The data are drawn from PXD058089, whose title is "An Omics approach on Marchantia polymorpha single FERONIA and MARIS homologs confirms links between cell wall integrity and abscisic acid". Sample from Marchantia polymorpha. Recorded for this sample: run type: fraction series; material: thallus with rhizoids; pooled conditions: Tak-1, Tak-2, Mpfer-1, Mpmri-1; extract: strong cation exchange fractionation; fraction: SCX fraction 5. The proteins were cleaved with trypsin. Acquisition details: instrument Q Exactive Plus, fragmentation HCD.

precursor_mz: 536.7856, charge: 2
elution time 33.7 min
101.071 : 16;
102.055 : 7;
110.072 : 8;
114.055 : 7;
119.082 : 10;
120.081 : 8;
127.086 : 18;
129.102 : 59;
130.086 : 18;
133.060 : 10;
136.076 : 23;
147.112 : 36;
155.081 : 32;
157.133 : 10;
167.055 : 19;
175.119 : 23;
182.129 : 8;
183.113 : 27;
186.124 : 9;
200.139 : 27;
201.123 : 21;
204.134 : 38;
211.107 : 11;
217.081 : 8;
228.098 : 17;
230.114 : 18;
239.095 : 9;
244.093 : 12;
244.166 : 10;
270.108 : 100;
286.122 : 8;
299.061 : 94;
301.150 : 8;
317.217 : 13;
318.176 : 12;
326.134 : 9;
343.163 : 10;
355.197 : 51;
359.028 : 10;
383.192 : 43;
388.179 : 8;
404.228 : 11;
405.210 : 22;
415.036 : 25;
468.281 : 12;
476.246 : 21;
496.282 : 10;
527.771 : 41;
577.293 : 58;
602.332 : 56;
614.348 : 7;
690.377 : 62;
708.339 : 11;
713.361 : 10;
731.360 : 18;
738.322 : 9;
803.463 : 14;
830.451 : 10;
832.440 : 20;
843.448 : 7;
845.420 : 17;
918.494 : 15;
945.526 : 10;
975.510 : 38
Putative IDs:
  PGDILTASNGK, very strong
Theoretical neutral mass: 1071.5560 Da | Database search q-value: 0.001 | Order not shown by the fragments: none
Annotation: 127.09: a2 | 129.10: y1-H2O | 130.09: y1-NH3 | 147.11: y1 | 155.08: b2 | 186.12: y2-H2O | 204.13: y2 | 230.11: y5-NH3++ | 270.11: b3 | 301.15: y3-NH3 | 318.18: y3 | 355.20: a4 | 383.19: b4 | 388.18: y4-NH3 | 405.21: y4 | 476.25: y5 | 577.29: y6 | 690.38: y7 | 803.46: y8 | 918.49: y9 | 975.51: y10